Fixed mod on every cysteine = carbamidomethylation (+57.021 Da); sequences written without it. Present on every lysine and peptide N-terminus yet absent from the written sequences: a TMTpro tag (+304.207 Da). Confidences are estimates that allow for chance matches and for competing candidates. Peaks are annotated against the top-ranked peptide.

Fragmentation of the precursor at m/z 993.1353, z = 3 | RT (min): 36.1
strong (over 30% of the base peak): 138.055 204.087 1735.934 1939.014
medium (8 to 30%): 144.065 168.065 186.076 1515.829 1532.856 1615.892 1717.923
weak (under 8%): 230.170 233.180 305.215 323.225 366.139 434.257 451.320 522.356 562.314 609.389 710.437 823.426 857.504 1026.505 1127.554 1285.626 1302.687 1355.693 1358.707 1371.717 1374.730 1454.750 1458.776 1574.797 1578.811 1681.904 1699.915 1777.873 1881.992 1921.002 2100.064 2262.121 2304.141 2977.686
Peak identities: [(451.320, "y1+"), (522.356, "y2+"), (609.389, "y3+"), (710.437, "y4+"), (857.504, "y5+"), (434.257, "b1+"), (562.314, "b2+"), (823.426, "b4+"), (138.055, "HexNAc fragment"), (144.065, "HexNAc fragment"), (168.065, "HexNAc-2H2O"), (186.076, "HexNAc-H2O"), (204.087, "HexNAc"), (366.139, "HexHexNAc"), (1532.856, "Y0+"), (1735.934, "Y1+"), (1881.992, "Y1+Fuc+"), (1939.014, "Y2+"), (305.215, "intact tag")]
Assignment: EQN(HexNAc4Hex3Fuc1)FTSAK
Estimated confidence: 0.90
Modifications: an N-glycan of composition HexNAc4Hex3Fuc1 on N3
Calculated monoisotopic mass: 2976.3830 Da
Mass error: +0.4 ppm
Share of listed intensity explained: 77%
Cleavages seen: 7 of 7
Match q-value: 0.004
Source protein: Leukocyte surface antigen CD47 (Cd47, P97829)
Organism: Rattus norvegicus

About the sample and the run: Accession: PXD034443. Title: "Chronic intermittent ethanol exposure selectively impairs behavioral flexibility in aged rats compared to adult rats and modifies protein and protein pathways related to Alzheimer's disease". Species: Rattus norvegicus. Experimental condition: material: hippocampus; time: aged (70 weeks old at start); tmt mix: ethanol gavage and water gavage rats; fraction: 21. Enzymatic digestion was performed using trypsin. What were the spectra measured on? Q Exactive HF.